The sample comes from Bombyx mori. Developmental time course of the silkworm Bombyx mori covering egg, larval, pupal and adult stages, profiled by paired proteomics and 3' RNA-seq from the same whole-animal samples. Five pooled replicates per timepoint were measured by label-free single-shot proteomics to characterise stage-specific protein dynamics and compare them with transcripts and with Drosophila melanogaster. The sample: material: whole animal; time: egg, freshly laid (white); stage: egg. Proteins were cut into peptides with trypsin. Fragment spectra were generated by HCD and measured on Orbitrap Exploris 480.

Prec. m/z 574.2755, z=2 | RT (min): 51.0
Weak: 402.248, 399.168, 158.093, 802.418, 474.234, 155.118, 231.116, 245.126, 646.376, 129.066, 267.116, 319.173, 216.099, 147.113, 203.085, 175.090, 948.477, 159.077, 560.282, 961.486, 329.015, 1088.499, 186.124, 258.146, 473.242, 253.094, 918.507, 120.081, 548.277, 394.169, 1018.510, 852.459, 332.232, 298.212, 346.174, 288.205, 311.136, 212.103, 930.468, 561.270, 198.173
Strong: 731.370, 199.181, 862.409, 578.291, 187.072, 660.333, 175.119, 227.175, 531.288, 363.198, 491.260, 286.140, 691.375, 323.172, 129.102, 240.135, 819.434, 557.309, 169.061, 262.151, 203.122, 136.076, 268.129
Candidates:
1. EGVMAEENLR, 99%
PTMs: none | Formula: C46H78N14O18S | Error: +2.2 ppm | Matched intensity: 47% | Backbone bonds with an ion: 9 of 9
Peak labels:
158.09  y1-NH3
159.08  a2
169.06  b2-H2O
175.09  internal-MA-CO
175.12  y1
187.07  b2
203.09  internal-MA
203.12  internal-VM-CO
231.12  internal-VM
258.15  a3
268.13  b3-H2O
286.14  b3
288.21  y2
399.17  b4-H2O
402.25  y3
531.29  y4
660.33  y5
731.37  y6
862.41  y7
961.49  y8
1018.51  y9